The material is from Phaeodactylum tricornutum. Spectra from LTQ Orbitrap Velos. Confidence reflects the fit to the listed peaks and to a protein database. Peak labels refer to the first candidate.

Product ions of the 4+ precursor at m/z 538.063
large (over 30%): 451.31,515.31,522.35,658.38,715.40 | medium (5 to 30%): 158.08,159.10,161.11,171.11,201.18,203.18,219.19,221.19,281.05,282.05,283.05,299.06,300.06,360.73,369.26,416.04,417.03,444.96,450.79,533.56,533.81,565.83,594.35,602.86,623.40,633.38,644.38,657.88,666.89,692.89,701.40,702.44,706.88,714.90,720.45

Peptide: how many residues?
Residue count: 11.

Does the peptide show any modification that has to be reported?
Yes. Modification(s): an iTRAQ 8-plex tag on the N-terminus, an iTRAQ 8-plex tag on K1 and an iTRAQ 8-plex tag on K11.

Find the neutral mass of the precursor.
It is 2148.223 Da, since (m/z − 1.00728) × 4 gives that value.

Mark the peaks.
360.73  y4++
369.26  b1++
450.79  b2++
451.31  y1
515.31  b3++
522.35  y2
533.56  p-H2O++++
533.81  p-H2O++++ isotope
565.83  b4++
594.35  b5++
623.40  y3
658.38  b6++
702.44  y4-H2O
715.40  b7++
720.45  y4

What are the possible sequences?
(itraq8)-K(itraq8)YETGQNPTAK(itraq8) (99%)

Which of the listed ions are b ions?
b1, b2, b3, b4, b5, b6 and b7.

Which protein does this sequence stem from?
ATP synthase gamma chain, chloroplastic (ATPC, Q41075), residues 193 to 203.

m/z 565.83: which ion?
m/z 565.83 is identified as b4++, representing the first 4 residues (KYET), charge 2+.